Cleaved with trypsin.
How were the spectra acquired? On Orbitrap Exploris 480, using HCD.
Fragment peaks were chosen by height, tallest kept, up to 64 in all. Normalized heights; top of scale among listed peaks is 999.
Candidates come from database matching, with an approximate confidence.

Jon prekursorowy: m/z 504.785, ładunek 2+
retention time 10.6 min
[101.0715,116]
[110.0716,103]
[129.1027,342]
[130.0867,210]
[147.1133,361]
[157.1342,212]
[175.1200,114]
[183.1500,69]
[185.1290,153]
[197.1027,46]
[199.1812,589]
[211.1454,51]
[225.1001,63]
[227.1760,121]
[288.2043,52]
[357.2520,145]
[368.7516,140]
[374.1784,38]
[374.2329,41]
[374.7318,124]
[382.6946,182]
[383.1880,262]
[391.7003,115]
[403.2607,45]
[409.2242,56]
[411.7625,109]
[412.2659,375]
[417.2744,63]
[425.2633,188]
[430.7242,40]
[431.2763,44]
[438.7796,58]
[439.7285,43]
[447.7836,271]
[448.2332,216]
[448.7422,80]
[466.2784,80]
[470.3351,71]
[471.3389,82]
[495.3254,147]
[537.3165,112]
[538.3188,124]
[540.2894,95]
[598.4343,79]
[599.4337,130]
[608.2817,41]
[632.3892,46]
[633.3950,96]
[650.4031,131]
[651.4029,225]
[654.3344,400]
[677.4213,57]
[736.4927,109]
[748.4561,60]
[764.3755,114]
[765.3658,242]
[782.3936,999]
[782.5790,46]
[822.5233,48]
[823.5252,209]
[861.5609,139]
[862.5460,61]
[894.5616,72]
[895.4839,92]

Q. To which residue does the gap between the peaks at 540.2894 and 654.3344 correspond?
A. Peak-to-peak difference 114.0450; matches asparagine (N), residue mass 114.0429.

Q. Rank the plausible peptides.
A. LIQNDHIR, confident, 99%

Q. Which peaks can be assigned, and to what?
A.
- 782.3936: y6
- 199.1812: a2
- 654.3344: y5
- 383.1880: y6-NH3++
- 765.3658: y6-NH3
- 425.2633: y3
- 382.6946: y6-H2O++
- 227.1760: b2
- 101.0715: Imm-Q
- 391.7003: y6++
- 764.3755: y6-H2O
- 175.1200: y1
- 110.0716: Imm-H
- 540.2894: y4
- 895.4839: y7
- 288.2043: y2
- 439.7285: y7-NH3++
Likely co-fragmented peptide: LASHKLPIK, charge 2, m/z 503.83; its peaks: y1 147.1133, b2 185.1290, y3 357.2520, b4 409.2242, y4 470.3351, b5 537.3165, y5 598.4343, b6 650.4031, y7 822.5233